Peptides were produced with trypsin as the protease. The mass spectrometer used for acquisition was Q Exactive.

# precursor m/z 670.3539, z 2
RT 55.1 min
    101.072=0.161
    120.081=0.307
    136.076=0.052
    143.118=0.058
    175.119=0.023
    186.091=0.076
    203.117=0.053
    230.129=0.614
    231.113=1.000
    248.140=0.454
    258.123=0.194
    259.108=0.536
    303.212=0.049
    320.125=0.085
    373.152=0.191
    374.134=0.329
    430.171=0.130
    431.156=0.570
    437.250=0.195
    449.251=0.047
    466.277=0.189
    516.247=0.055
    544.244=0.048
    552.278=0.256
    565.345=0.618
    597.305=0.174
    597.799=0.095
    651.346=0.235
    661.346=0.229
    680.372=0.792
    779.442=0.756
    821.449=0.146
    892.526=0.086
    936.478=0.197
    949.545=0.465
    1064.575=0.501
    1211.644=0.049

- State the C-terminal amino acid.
  Lysine (K).

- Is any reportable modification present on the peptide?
  No, nothing to report.

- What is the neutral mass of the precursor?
  1338.693 Da, which is the difference m/z − 1.00728 multiplied by 2.

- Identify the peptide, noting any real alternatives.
  QFDGLVDVYRK
Certainty: almost certain, 99%

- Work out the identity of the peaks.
  101.072: a1+
120.081: imm(F)
136.076: imm(Y)
248.140: a2+
258.123: b2-H2O+
259.108: b2-NH3+
303.212: y2+
320.125: int FDG
373.152: b3-H2O+
374.134: b3-NH3+
430.171: b4-H2O+
431.156: b4-NH3+
449.251: y3-NH3+
466.277: y3+
544.244: b5-NH3+
565.345: y4+
597.305: b10++
661.346: precursor-H2O++
680.372: y5+
779.442: y6+
892.526: y7+
949.545: y8+
1064.575: y9+
1211.644: y10+

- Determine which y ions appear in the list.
  y2, y3, y4, y5, y6, y7, y8, y9 and y10.